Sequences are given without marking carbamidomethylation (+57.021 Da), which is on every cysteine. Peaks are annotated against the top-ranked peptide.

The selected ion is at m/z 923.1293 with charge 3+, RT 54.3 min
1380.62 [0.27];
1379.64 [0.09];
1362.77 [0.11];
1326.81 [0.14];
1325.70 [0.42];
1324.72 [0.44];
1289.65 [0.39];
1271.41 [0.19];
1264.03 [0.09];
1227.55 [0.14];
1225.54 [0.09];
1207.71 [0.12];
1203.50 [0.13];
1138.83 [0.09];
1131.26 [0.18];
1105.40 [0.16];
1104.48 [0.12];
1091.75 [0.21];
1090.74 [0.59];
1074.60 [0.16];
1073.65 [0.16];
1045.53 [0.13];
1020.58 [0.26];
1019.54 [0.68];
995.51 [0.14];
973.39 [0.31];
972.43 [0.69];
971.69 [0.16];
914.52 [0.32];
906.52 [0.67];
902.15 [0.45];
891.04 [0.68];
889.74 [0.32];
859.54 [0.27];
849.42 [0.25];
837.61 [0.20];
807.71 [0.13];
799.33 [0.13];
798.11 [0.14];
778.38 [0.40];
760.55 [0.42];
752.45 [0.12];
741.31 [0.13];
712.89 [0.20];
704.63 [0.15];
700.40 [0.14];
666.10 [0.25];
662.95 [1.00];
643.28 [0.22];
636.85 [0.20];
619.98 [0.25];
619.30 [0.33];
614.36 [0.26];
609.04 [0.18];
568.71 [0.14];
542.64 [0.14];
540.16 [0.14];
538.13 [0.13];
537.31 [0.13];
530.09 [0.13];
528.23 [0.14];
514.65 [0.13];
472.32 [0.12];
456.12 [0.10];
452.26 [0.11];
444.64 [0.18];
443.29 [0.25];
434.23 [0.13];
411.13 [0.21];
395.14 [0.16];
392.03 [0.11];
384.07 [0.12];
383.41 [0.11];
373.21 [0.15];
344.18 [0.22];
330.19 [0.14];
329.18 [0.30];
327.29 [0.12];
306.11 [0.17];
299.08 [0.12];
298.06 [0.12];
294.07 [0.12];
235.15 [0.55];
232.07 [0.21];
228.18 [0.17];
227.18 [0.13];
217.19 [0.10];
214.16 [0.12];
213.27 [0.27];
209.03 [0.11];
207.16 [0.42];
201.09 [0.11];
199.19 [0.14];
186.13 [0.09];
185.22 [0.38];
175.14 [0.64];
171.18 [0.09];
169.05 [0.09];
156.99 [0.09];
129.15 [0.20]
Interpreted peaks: y1 at 175.14; a2 at 199.19; b2 at 227.18; y2 at 232.07; y3 at 329.18; y13++ at 662.95; b13++ at 666.10; y7 at 778.38; y8 at 849.42; y9 at 906.52; y19++ at 971.69; b20++ at 995.51; y10 at 1019.54; y10 isotope at 1020.58; y11 at 1090.74; y11 isotope at 1091.75; b23++ at 1138.83; y12 at 1227.55; y25++ at 1271.41; y13 at 1324.72; y13 isotope at 1325.70
Candidate peptides:
- LLGSFNHGTM(ox)ANALPHAIGAQSAYPGR - 99%
PTMs: oxidation on M10 | Theoretical neutral mass: 2766.3660 Da | Mass error: +0.0 ppm | Explained intensity: 32% | Protein: Pyruvate dehydrogenase [ubiquinone] (poxB, A0QZB5) | Neutral mass: 2766.366 Da | Order not fixed by the main ion series: G3-G8, T9-A13, Q21-A23

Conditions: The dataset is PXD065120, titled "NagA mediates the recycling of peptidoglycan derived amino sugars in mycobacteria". Source organism: Mycolicibacterium smegmatis. Conditions of this sample: material: whole cells; medium: Middlebrook 7H9; time: mid-exponential phase (OD600 0.8); genotype: nagA deletion mutant. Enzyme used for proteolysis: trypsin. The instrument used was Orbitrap Fusion. Low-resolution MS/MS; allow 0.5 m/z on fragment masses.